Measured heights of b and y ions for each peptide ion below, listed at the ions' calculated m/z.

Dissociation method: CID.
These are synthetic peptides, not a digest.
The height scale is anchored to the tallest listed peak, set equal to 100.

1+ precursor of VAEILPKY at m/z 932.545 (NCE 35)
• 300.155 → 5 b3,
• 310.176 → 8 y2,
• 407.229 → 100 y3,
• 413.239 → 18 b4,
• 520.313 → 18 y4,
• 526.324 → 19 b5,
• 623.376 → 3 b6,
• 633.397 → 16 y5,
• 751.471 → 8 b7,
• 762.440 → 5 y6,
• 833.477 → 2 y7

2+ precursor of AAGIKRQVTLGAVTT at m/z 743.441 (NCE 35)
• 313.187 → 4 b4,
• 320.182 → 2 y3,
• 441.282 → 1 b5,
• 448.240 → 3 y5,
• 463.283 → 3 b9^2,
• 519.825 → 8 b10^2,
• 548.335 → 9 b11^2,
• 561.324 → 5 y6,
• 583.854 → 35 b12^2,
• 597.383 → 10 b6,
• 633.388 → 100 b13^2,
• 662.372 → 8 y7,
• 672.404 → 3 y13^2,
• 683.912 → 89 b14^2,
• 707.922 → 2 y14^2,
• 725.442 → 30 b7,
• 824.510 → 26 b8,
• 889.499 → 1 y9,
• 925.558 → 11 b9,
• 1038.642 → 22 b10,
• 1045.600 → 6 y10,
• 1095.663 → 3 b11,
• 1166.700 → 10 b12,
• 1173.695 → 2 y11,
• 1265.769 → 6 b13

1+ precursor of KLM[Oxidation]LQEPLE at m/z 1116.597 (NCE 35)
• 358.197 → 4 y3,
• 389.222 → 4 b3,
• 487.240 → 2 y4,
• 502.306 → 7 b4,
• 615.298 → 4 y5,
• 630.364 → 17 b5,
• 728.383 → 5 y6,
• 759.407 → 100 b6,
• 856.460 → 9 b7,
• 875.418 → 6 y7,
• 969.544 → 90 b8,
• 988.502 → 7 y8

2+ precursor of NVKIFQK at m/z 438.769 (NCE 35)
• 147.113 → 12 y1,
• 214.119 → 17 b2,
• 228.152 → 1 b4^2,
• 275.171 → 3 y2,
• 332.213 → 14 y5^2,
• 342.214 → 3 b3,
• 365.716 → 1 b6^2,
• 381.747 → 100 y6^2,
• 422.240 → 22 y3,
• 455.298 → 9 b4,
• 535.324 → 42 y4,
• 602.366 → 8 b5,
• 663.419 → 100 y5,
• 730.425 → 13 b6,
• 762.487 → 3 y6

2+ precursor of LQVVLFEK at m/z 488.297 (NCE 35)
• 242.150 → 46 b2,
• 276.155 → 2 y2,
• 341.218 → 16 b3,
• 423.224 → 11 y3,
• 431.755 → 4 y7^2,
• 440.287 → 5 b4,
• 536.308 → 10 y4,
• 553.371 → 4 b5,
• 635.376 → 33 y5,
• 700.439 → 3 b6,
• 734.445 → 100 y6,
• 829.482 → 2 b7,
• 862.503 → 2 y7

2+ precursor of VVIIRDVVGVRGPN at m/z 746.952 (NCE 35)
• 312.228 → 12 b3,
• 443.236 → 12 y4,
• 581.413 → 18 b5,
• 599.326 → 24 y6,
• 603.888 → 100 b11^2,
• 632.398 → 12 b12^2,
• 680.925 → 94 b13^2,
• 696.440 → 71 b6,
• 697.417 → 29 y13^2,
• 698.394 → 41 y7,
• 795.509 → 12 b7,
• 797.463 → 35 y8,
• 894.577 → 24 b8,
• 912.490 → 24 y9,
• 951.599 → 6 b9,
• 1050.667 → 29 b10

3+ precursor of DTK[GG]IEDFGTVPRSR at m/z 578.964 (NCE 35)
• 217.082 → 1 b2,
• 258.156 → 2 y4^2,
• 307.690 → 2 y5^2,
• 358.214 → 2 y6^2,
• 386.725 → 3 y7^2,
• 459.220 → 20 b3,
• 460.259 → 71 y8^2,
• 515.305 → 7 y4,
• 517.773 → 16 y9^2,
• 561.259 → 15 b9^2,
• 572.304 → 3 b4,
• 582.294 → 6 y10^2,
• 638.836 → 100 y11^2,
• 701.346 → 2 b5,
• 759.905 → 16 y12^2,
• 780.886 → 1 b13^2,
• 810.429 → 3 y13^2,
• 816.373 → 6 b6

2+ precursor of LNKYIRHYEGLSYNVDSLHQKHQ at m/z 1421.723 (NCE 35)
• 540.289 → 3 y4,
• 632.377 → 1 b5,
• 677.348 → 8 y5,
• 788.478 → 7 b6,
• 790.432 → 3 y6,
• 877.464 → 45 y7,
• 925.537 → 4 b7,
• 992.491 → 6 y8,
• 1027.010 → 1 b17^2,
• 1083.553 → 3 b18^2,
• 1088.600 → 10 b8,
• 1091.559 → 3 y9,
• 1106.038 → 4 y18^2,
• 1152.082 → 13 b19^2,
• 1162.580 → 3 y19^2,
• 1205.602 → 7 y10,
• 1216.111 → 30 b20^2,
• 1217.643 → 46 b9,
• 1244.112 → 4 y20^2,
• 1274.664 → 6 b10,
• 1280.159 → 77 b21^2,
• 1308.159 → 8 y21^2,
• 1348.688 → 21 b22^2,
• 1365.181 → 1 y22^2,
• 1368.666 → 7 y11,
• 1387.748 → 15 b11,
• 1455.698 → 8 y12,
• 1474.780 → 1 b12,
• 1625.803 → 23 y14,
• 1637.844 → 7 b13,
• 1751.886 → 6 b14,
• 1754.846 → 6 y15,
• 1850.955 → 8 b15,
• 1917.909 → 4 y16,
• 1965.982 → 100 b16

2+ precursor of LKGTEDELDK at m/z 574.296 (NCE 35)
• 242.186 → 11 b2,
• 262.140 → 3 y2,
• 299.208 → 1 b3,
• 375.224 → 4 y3,
• 501.243 → 2 b9^2,
• 504.266 → 9 y4,
• 517.754 → 33 y9^2,
• 529.298 → 2 b5,
• 619.293 → 5 y5,
• 644.325 → 7 b6,
• 748.336 → 5 y6,
• 773.368 → 3 b7,
• 849.384 → 6 y7,
• 886.452 → 3 b8,
• 906.405 → 100 y8,
• 1001.479 → 9 b9

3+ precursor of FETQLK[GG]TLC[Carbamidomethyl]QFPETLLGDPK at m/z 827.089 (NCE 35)
• 244.166 → 10 y2,
• 277.118 → 8 b2,
• 359.193 → 3 y3,
• 378.166 → 4 b3,
• 416.214 → 4 y4,
• 431.227 → 1 b6^2,
• 481.751 → 3 b7^2,
• 485.266 → 15 y9^2,
• 506.225 → 5 b4,
• 529.298 → 13 y5,
• 538.293 → 2 b8^2,
• 558.800 → 7 y10^2,
• 618.308 → 8 b9^2,
• 619.309 → 18 b5,
• 622.830 → 3 y11^2,
• 642.382 → 6 y6,
• 682.337 → 7 b10^2,
• 702.845 → 18 y12^2,
• 743.430 → 8 y7,
• 755.872 → 30 b11^2,
• 759.387 → 8 y13^2,
• 804.398 → 20 b12^2,
• 809.911 → 88 y14^2,
• 861.446 → 21 b6,
• 868.919 → 2 b13^2,
• 872.472 → 6 y8,
• 919.443 → 2 b14^2,
• 930.980 → 41 y15^2,
• 962.494 → 8 b7,
• 969.525 → 100 y9,
• 975.985 → 3 b15^2,
• 987.522 → 21 y16^2,
• 1032.527 → 6 b16^2,
• 1061.038 → 4 b17^2,
• 1075.578 → 12 b8,
• 1102.075 → 50 y18^2,
• 1116.594 → 19 y10,
• 1118.551 → 31 b18^2,
• 1167.078 → 3 b19^2,
• 1235.609 → 4 b9,
• 1244.652 → 6 y11,
• 1363.667 → 3 b10,
• 1510.736 → 5 b11,
• 1618.815 → 1 y14